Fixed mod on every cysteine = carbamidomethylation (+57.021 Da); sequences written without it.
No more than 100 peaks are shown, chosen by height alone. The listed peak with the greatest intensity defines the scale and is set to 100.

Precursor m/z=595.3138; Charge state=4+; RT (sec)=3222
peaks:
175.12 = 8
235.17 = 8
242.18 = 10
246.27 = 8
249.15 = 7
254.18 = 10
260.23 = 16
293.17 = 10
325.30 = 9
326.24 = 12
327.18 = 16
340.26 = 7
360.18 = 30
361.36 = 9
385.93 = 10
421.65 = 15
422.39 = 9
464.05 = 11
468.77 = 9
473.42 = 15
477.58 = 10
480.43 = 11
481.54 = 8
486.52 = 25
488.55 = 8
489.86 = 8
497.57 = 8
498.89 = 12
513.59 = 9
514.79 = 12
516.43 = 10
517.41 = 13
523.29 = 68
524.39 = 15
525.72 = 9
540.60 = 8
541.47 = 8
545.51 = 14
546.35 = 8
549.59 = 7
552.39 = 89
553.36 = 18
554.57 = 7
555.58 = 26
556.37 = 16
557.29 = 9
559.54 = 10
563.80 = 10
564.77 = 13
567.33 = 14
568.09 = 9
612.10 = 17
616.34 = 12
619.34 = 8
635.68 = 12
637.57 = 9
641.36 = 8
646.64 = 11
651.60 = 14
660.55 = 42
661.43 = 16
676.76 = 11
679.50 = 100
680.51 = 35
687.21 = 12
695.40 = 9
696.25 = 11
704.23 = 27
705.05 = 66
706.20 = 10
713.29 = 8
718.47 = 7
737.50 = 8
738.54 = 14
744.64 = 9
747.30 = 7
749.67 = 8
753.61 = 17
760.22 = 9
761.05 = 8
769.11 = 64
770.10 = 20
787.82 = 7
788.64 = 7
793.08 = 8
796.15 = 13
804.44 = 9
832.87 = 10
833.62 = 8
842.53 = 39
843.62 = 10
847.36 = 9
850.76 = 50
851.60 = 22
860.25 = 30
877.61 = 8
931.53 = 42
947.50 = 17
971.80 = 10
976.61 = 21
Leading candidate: none found

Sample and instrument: This one is from Ovis aries. The sample: strain: Ile-de-France; material: granulosa cells from preovulatory follicles; fraction: gel band 1. Proteolysis: trypsin. Data acquired on LTQ Orbitrap Velos. Fragments were measured at unit resolution, so match them within 0.5 m/z.